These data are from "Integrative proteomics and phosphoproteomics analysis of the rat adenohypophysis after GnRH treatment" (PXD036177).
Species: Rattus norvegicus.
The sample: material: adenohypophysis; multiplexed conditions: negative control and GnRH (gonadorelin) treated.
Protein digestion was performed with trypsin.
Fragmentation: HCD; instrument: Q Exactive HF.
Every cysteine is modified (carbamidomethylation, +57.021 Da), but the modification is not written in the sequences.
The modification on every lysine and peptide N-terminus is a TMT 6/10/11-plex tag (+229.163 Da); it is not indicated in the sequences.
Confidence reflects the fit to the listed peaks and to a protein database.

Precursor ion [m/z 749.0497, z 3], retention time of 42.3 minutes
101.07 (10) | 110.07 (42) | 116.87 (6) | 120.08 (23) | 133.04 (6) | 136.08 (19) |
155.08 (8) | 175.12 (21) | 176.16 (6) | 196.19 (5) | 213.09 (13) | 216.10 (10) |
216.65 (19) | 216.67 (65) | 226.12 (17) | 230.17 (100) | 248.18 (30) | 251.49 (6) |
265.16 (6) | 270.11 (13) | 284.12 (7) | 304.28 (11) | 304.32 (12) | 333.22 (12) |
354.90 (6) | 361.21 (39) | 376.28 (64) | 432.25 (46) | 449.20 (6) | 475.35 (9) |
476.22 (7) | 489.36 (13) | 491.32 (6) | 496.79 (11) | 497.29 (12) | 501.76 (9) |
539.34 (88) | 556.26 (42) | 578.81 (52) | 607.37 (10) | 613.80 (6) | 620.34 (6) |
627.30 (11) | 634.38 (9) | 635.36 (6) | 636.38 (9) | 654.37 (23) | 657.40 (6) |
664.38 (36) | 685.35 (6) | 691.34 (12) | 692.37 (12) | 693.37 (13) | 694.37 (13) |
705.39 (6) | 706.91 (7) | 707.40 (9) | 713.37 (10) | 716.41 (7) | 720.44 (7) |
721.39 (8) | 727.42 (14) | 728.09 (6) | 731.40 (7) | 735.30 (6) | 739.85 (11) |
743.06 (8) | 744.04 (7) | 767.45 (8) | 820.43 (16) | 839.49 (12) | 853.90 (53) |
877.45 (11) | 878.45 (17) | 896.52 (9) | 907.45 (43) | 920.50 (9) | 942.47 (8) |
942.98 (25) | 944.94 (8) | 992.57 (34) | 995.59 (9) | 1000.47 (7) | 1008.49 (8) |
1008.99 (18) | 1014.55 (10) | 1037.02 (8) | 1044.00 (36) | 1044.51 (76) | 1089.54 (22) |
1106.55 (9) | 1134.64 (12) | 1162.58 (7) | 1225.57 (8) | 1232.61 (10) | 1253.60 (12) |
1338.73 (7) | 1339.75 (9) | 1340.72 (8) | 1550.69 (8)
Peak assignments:
376.28  y1 +K
539.34  y2 +Y
654.37  y3 +D
767.45  y4 +L
992.57  y7 +PGA
496.79  y7²⁺
1134.64  y9 +AA
713.37  y12²⁺ +GPD(+21.98)
907.45  y15²⁺ +PYQ
942.98  y16²⁺ +A
361.21  b1 +M
432.25  b2 +A
692.37  b4 +PY
820.43  b5 +Q
877.45  b6 +G
1253.60  b10
333.22  a1
226.12  internal APG
101.07  Imm-Q
136.08  Imm-Y
230.17  cleaved tag
497.29  y7²⁺ M+1
Putative peptide: MAPYQGPDAAPGALDYK + a sodium ion in place of a proton (+21.982 Da) (site open)
Confidence: strong